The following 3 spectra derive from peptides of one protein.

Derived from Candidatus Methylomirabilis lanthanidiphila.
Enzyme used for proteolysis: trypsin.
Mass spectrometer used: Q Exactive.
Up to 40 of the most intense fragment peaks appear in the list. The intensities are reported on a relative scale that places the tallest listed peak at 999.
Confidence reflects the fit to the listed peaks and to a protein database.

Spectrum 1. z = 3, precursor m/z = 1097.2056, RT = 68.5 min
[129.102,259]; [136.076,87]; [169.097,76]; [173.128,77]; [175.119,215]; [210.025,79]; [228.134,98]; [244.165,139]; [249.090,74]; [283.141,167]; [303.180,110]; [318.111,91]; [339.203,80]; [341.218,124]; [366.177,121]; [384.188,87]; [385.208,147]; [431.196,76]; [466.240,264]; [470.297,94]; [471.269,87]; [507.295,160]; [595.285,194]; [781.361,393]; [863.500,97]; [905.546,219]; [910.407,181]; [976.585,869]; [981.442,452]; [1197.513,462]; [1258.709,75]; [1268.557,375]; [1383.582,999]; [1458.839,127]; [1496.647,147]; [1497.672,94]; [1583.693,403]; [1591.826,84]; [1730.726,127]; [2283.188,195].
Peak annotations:
y1 175.119
y2 303.180
y3 466.240
y4 595.285
y5 781.361
y6 910.407
y7 981.442
y9 1197.513
y10 1268.557
y11 1383.582
y12 1496.647
y13 1583.693
y14 1730.726
b4 470.297
b9 905.546
b10 976.585
b13 1258.709
b15 1458.839
b7-18^2 339.203
internal-PA 169.097
internal-TM[+15.9949] 249.090
internal-PGQ 283.141
internal-PGQT 384.188
internal-PAGPIA 507.295
imm(Y) 136.076
Likeliest peptide: IKVEPAGPIAPGQTVTM[+15.9949]SIDATDAEWEYQR (confident)

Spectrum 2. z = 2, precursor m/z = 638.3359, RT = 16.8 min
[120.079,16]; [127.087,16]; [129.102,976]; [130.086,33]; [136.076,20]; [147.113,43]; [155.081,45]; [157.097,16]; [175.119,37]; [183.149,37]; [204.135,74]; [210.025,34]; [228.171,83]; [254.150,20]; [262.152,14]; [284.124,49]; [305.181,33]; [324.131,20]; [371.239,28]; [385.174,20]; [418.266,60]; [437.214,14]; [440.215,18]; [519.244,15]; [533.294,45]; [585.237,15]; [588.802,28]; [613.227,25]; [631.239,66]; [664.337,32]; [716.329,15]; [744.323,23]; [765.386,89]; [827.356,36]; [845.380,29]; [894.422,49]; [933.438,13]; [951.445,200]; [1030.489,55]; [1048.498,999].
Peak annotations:
y1 147.113
y2 204.135
y3 305.181
y4 418.266
y5 533.294
y6 664.337
y7 765.386
y8 894.422
y9 951.445
y10 1048.498
y11^2 588.802
b2 228.171
y1-18 129.102
y1-17 130.086
y9-18 933.438
y10-18 1030.489
internal-PG-28 127.087
internal-PG 155.081
internal-PGE 284.124
internal-PGET 385.174
internal-PGETMD 631.239
Likeliest peptide: VKPGETMDLTGK (confident)

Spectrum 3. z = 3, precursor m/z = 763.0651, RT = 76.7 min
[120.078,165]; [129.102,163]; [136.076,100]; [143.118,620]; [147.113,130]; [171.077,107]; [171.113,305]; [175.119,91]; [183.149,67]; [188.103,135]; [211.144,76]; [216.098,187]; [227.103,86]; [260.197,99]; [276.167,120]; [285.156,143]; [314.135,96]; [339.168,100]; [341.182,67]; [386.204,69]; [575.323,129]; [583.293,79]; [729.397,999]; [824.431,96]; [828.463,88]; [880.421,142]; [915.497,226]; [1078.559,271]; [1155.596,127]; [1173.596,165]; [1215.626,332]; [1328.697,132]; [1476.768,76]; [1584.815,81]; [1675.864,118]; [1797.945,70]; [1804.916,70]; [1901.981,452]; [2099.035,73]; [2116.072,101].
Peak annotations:
y1 147.113
y2 260.197
y5 575.323
y7 729.397
y8 828.463
y9 915.497
y10 1078.559
y11 1215.626
y12 1328.697
y16 1804.916
y17 1901.981
b2 171.113
b3 285.156
b4 386.204
y1-18 129.102
a2 143.118
internal-NT-28 188.103
internal-NT 216.098
internal-PE 227.103
internal-PES 314.135
internal-PGPS 339.168
internal-SVPG 341.182
internal-PGPSML 583.293
imm(Y) 136.076
Likeliest peptide: AVNTPESIFLHYSVPGPSMLK (confident)

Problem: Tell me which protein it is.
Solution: Methane monooxygenase (MELA_02441, A0A564ZMG2).

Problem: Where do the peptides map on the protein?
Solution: VKPGETMDLTGK (53-64), AVNTPESIFLHYSVPGPSMLK (74-94), IKVEPAGPIAPGQTVTMSIDATDAEWEYQR (336-365).

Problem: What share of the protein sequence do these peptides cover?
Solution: Sequence coverage is 15% (63 of 423 residues).